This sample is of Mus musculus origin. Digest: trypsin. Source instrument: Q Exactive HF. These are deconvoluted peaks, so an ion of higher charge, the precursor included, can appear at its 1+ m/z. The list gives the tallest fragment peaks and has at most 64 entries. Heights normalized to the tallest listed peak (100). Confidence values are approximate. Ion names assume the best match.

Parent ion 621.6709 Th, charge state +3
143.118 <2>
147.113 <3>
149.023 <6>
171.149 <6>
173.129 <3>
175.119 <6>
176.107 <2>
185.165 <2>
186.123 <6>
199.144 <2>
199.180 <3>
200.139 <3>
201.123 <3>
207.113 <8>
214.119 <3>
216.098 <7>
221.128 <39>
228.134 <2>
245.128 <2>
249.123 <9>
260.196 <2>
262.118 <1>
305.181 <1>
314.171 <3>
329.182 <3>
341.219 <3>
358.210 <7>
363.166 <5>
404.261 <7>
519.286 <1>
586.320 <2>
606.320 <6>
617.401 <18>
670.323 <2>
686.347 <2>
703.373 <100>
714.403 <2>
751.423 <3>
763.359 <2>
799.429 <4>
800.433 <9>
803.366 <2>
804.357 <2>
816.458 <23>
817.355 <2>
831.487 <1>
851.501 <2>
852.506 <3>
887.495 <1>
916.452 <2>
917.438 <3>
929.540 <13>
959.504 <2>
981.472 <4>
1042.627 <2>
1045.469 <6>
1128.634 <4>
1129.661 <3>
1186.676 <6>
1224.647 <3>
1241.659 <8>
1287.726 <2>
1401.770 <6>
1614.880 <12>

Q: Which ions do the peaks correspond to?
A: 175.119 = y1 +R, 404.261 = y3 +TK, 519.286 = y4 +D, 606.320 = y5 +S, 703.373 = y6 +P, 816.458 = y7 +L, 929.540 = y8 +L, 1042.627 = y9 +L, 1129.661 = y10 +S, 1186.676 = y11 +G, 1287.726 = y12 +T, 1401.770 = y13 +N, 1614.880 = y15 +NV, 249.123 = b2 +TF, 363.166 = b3 +N, 686.347 = y6-NH3, 799.429 = y7-NH3, 803.366 = b8-H2O, 804.357 = b8-NH3, 916.452 = b9-H2O, 917.438 = b9-NH3, 221.128 = a2, 173.129 = internal-SL-CO, 186.123 = internal-NV-CO, 201.123 = internal-SL, 214.119 = internal-NV, 216.098 = internal-NT, 262.118 = internal-FN

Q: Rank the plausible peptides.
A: TFNVNTGSLLLPSDTKR
Conf.: high